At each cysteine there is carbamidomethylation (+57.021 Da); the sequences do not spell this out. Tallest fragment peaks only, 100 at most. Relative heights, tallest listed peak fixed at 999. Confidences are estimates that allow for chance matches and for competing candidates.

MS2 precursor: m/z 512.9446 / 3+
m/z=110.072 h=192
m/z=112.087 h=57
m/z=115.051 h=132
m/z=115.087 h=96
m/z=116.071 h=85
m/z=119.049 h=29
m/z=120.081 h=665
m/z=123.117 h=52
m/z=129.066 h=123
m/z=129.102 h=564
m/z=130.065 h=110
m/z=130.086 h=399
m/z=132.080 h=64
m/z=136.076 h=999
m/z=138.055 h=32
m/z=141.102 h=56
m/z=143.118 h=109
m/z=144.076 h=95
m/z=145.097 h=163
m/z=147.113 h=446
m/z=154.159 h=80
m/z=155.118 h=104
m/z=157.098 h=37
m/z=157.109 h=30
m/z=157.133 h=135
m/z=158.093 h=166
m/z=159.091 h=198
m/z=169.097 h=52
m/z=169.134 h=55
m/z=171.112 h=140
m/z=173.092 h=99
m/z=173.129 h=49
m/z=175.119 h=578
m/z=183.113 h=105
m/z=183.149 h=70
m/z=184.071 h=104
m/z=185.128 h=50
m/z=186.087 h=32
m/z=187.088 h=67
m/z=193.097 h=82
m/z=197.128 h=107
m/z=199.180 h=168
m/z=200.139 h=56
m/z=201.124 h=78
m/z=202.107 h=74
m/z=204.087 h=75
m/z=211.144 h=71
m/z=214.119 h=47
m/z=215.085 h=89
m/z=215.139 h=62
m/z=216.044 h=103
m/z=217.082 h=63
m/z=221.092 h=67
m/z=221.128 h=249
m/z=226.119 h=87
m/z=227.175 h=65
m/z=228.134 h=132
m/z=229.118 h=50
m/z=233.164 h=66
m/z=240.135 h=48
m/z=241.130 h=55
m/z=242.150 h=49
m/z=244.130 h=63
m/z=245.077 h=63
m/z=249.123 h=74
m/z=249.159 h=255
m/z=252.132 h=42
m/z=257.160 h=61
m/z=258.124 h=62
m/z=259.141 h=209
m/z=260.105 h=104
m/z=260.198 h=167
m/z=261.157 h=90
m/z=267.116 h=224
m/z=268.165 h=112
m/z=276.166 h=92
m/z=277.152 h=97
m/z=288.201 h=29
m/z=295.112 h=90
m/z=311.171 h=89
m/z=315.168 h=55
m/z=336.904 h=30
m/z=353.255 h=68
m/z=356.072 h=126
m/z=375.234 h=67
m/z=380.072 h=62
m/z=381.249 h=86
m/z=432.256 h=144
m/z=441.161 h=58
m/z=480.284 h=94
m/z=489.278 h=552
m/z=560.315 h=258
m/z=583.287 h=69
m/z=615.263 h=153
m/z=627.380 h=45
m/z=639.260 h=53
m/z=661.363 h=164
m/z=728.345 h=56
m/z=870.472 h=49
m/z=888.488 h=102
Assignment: GAMYLLGGLTAGGVTR (0.99)
Modified residues: none
Precursor mass error: -0.7 ppm
Backbone bonds with an ion: 10 of 15
Protein's organism: Homo sapiens
Order taken from the database: G1-A2, Y4-L6, G7-L9
Assigned peaks:
imm R-NH3	112.087
b2	129.066
imm Y	136.076
y1-H2O	157.109
y1-NH3	158.093
y1	175.119
internal-AGG	186.087
internal-GGV	214.119
internal-LGG	228.134
y2-NH3	259.141
b3	260.105
y2	276.166
internal-GGVT	315.168
y3	375.234
y4	432.256
y5	489.278
y6	560.315
y7	661.363
y10-H2O	870.472
y10	888.488

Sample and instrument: Sample organism: Homo sapiens. Sample details: material: urinary exosomes. Digest: trypsin. Which fragmentation method? HCD.